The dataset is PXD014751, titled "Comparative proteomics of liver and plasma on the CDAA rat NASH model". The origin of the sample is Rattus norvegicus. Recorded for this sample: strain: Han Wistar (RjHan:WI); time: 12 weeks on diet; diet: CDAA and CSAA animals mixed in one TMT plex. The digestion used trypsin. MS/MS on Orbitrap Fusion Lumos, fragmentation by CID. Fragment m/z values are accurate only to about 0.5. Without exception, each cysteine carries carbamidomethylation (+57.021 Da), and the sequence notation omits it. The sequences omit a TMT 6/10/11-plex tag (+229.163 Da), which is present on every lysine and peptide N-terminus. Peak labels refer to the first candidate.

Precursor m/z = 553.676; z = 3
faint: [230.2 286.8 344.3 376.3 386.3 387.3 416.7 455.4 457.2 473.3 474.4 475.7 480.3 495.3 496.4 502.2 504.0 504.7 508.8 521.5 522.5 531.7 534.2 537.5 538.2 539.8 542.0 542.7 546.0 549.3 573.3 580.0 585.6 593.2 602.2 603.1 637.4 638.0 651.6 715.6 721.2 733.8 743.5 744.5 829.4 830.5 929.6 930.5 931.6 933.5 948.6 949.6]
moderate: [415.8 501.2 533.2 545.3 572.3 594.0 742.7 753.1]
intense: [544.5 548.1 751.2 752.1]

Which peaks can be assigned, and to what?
{"376.3": "y1", "386.3": "b1", "457.2": "b2", "473.3": "y2", "480.3": "y4^2", "508.8": "y5^2", "544.5": "y6^2", "572.3": "b3", "573.3": "b3 13C", "594.0": "b7^2", "637.4": "y8^2", "829.4": "b6"}

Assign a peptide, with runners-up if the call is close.
1. RADAGEKPK - very strong, 99%

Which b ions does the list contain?
b1, b2, b3, b6 and b7.

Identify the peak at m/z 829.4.
At m/z 829.4 the ion is b6, which denotes the first 6 residues (RADAGE), charge 1+.

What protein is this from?
Glutamine--tRNA ligase (Qars1, Q66H61), residues 667 to 675 (shared; other genes: 1).

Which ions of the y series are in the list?
y1, y2, y4, y5, y6 and y8.